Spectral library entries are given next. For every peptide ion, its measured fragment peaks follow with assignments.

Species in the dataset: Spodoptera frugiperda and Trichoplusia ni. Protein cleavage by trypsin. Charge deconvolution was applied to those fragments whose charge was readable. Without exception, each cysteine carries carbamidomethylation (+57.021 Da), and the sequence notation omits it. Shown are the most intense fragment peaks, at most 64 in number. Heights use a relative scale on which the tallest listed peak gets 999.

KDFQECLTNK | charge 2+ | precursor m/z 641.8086
121.861 22
122.503 21
129.094 21
129.103 324 y1-18
134.154 21
140.115 22
147.113 55 y1
178.235 91
226.119 128 b2-18
238.895 28
244.130 113 b2
261.156 134 y2
273.941 27
280.323 30
341.145 38
362.204 54 y3
452.043 26
578.318 42
633.306 42 precursor-17^2
633.799 48
764.364 79 y6
808.322 48 b6
921.421 51 b7
1004.458 47 b8-18
1022.466 87 b8
1039.495 111 y8
1137.498 55 y9-17
1154.517 161 y9
1282.607 999 precursor
P(correct): 99%

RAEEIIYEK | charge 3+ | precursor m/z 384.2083
120.081 22
129.066 15
129.103 178 y1-18
130.050 13
130.087 115 y1-17
136.076 208 imm. Y
147.100 13
147.113 210 y1
157.108 13
171.113 15
175.119 14
183.113 13
197.128 17
202.085 11
211.108 12 y3-18^2
212.567 10
222.126 11
227.176 17 internal II
228.137 62
239.174 12
240.099 11
240.135 55
241.250 11
249.161 104
252.170 18
258.145 296 y2-18
262.119 14
265.120 112 internal YE-28
276.154 320 y2
280.165 16
285.155 19
293.114 62 internal YE
329.194 78 a3
357.188 307 b3
381.984 13
391.184 15
439.219 339 y3
441.212 39
458.236 359 a4
467.240 17
468.223 37 b4-18
469.210 16
486.231 999 b4
491.286 12
539.253 34
552.304 254 y4
571.321 198 a5
581.306 14 b5-18
599.316 246 b5
636.272 48
653.297 60
684.390 11
P(correct): 99%